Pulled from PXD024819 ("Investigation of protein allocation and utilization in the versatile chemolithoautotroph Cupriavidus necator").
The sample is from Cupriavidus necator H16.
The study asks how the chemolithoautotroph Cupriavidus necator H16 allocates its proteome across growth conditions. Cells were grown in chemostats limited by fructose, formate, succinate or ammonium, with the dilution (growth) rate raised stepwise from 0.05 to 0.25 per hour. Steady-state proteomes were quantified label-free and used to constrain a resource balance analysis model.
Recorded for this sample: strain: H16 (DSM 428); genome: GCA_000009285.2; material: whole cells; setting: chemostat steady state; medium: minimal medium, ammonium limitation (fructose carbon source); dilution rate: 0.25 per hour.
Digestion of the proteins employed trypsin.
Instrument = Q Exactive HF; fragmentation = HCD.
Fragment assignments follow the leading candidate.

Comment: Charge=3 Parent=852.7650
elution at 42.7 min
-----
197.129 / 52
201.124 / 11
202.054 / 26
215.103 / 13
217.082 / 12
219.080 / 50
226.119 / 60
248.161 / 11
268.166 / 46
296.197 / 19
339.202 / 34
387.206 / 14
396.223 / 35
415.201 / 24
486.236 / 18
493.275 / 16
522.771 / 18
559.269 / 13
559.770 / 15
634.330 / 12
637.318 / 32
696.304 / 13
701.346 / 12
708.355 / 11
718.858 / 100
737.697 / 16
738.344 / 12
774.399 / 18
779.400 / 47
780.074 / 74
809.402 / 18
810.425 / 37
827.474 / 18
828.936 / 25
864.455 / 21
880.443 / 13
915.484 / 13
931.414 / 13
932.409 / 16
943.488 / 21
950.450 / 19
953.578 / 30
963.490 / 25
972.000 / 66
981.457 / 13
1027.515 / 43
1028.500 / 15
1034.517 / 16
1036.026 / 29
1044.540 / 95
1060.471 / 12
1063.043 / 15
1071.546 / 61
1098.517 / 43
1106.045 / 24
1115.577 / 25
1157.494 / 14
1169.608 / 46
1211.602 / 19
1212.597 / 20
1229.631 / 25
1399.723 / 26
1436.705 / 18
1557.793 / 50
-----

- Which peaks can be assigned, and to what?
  {"y8": 810.425, "y10 +PH": 1044.540, "y10²⁺": 522.771, "y11 +A": 1115.577, "y14 +GLN": 1399.723, "y16 +GT": 1557.793, "y16²⁺": 779.400, "y17²⁺ +V": 828.936, "y18²⁺ +A": 864.455, "y20²⁺ +GT": 943.488, "y21²⁺ +G": 972.000, "y22²⁺ +Q": 1036.026, "y23²⁺ +A": 1071.546, "y25²⁺ +PV": 1169.608, "y25³⁺": 780.074, "b2 +AM[+15.9949]": 219.080, "b4 +PV": 415.201, "b5 +A": 486.236, "y10-NH3": 1027.515, "y12-NH3": 1212.597, "y21-NH3²⁺": 963.490, "y23-NH3²⁺": 1063.043, "a4": 387.206, "int(PV)": 197.129, "int(PVA)": 268.166, "int(PVAQ)": 396.223}

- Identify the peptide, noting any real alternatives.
  AM[+15.9949]PVAQGGTAVGTGLNAPHGFAAAFAR, 99%